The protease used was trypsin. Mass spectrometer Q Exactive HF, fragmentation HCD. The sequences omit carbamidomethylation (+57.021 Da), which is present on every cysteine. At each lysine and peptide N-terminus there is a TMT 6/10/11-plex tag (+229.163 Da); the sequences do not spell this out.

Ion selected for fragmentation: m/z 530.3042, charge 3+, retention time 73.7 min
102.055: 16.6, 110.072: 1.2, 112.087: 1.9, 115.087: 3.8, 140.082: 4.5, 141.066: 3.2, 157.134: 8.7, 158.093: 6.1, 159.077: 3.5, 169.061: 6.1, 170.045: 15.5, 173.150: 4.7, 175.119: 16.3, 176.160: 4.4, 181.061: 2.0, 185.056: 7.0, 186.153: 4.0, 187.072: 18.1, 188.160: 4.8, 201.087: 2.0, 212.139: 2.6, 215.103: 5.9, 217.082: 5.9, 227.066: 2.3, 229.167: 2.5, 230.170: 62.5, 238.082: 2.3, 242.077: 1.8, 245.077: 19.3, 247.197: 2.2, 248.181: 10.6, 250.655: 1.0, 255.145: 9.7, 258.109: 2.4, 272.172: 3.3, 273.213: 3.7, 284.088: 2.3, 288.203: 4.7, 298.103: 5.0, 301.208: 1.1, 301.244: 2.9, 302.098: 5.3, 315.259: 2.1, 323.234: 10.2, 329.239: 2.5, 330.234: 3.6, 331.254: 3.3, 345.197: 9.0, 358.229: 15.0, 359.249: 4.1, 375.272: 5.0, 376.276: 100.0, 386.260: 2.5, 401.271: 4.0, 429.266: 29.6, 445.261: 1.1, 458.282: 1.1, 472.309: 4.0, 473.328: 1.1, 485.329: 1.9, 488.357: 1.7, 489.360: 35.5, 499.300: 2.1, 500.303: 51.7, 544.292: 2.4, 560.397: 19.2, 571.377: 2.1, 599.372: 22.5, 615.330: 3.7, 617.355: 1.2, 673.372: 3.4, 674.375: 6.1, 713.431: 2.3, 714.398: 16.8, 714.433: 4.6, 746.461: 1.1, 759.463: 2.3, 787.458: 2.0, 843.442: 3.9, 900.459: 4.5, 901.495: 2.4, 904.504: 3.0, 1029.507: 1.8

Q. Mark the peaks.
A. 376.276 y1; 489.360 y2; 560.397 y3; 746.461 y5; 358.229 b1; 429.266 b2; 500.303 b3; 599.372 b4; 714.398 b5; 843.442 b6; 900.459 b7; 1029.507 b8; 359.249 y1-NH3; 330.234 a1; 401.271 a2; 472.309 a3; 571.377 a4; 159.077 int EG-CO; 169.061 int EG-H2O; 187.072 int EG; 201.087 int EA; 215.103 int VD; 217.082 int DE-CO; 227.066 int DE-H2O; 245.077 int DE; 258.109 int GEA; 284.088 int DEG-H2O; 302.098 int DEG; 102.055 Imm-E; 230.170 whole tag

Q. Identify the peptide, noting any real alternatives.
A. QAAVDEGEAIK
How sure: 0.99

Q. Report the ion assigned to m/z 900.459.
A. m/z 900.459 is labelled b7, which refers to the first 7 residues (QAAVDEG), charge 1+.

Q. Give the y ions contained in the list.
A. y1, y2, y3 and y5.